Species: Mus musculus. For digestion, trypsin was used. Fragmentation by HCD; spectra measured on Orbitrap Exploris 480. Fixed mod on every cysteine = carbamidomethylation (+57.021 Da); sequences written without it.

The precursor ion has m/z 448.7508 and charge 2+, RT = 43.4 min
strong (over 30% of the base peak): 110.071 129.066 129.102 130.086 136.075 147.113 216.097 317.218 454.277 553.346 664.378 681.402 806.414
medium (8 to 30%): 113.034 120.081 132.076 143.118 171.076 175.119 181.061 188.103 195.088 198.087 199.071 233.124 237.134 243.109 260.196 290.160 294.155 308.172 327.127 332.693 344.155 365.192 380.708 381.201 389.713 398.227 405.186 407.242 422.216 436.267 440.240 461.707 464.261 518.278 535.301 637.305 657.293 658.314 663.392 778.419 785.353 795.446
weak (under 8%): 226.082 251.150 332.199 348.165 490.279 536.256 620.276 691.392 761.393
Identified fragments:
110.071: immonium H
129.102: y1-H2O
130.086: y1-NH3
147.113: y1
188.103: a2
195.088: internal HG
198.087: b2-H2O
199.071: b2-NH3
216.097: b2
237.134: internal VH
243.109: internal NQ
260.196: y2
294.155: internal VHG
308.172: internal HGL
317.218: y3
327.127: b3-NH3
332.693: y6-NH3^2
344.155: b3
365.192: internal QVH
389.713: y7-NH3^2
398.227: y7^2
407.242: internal VHGL
422.216: internal QVHG
436.267: y4-H2O
440.240: precursor-NH3^2
454.277: y4
553.346: y5
620.276: b6-NH3
637.305: b6
664.378: y6-NH3
681.402: y6
778.419: y7-NH3
795.446: y7
Rank 1: TNQVHGLK
Confidence: 99%
Monoisotopic mass: 895.4876 Da
Precursor mass error: -0.6 ppm
Intensity explained: 68%
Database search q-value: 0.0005
Observed mass: 895.487 Da